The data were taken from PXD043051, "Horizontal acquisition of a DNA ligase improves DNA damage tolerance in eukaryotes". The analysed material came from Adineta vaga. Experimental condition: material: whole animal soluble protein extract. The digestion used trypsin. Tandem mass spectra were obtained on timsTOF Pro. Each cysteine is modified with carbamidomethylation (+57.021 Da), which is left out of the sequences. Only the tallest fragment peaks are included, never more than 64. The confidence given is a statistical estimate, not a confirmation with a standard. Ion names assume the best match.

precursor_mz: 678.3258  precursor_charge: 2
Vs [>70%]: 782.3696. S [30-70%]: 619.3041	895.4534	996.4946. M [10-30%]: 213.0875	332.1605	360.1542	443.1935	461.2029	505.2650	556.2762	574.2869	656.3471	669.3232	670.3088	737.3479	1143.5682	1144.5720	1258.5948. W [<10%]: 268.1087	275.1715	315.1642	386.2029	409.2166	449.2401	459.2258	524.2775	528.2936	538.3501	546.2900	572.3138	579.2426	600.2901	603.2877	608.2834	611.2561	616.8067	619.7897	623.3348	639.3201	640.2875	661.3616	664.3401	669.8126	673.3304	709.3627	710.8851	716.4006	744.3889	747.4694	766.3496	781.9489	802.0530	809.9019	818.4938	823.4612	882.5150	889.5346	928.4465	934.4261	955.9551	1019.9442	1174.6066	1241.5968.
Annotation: b2 213.0875 | y2 275.1715 | a3 332.1605 | b3 360.1542 | y3-H2O 386.2029 | b4-H2O 443.1935 | b4 461.2029 | y4 505.2650 | a5 546.2900 | b5-H2O 556.2762 | b5 574.2869 | y5 619.3041 | p-H2O^2 669.3232 | p-NH3^2 669.8126 | p-NH3^2 isotope 670.3088 | b6 737.3479 | y6 782.3696 | y7 895.4534 | b8-H2O 934.4261 | y8 996.4946 | y9 1143.5682 | y9 isotope 1144.5720 | y10 1258.5948
Rank 1: PDFTLYNTEQK
Probability: 0.99
Other contenders: none in contention
PTMs: none
Monoisotopic mass: 1354.6405 Da
Error: -2.5 ppm
Intensity explained: 68%
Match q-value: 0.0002
Measured neutral mass: 1354.637 Da
Residues whose order the peaks leave open: T8-E9, Q10-K11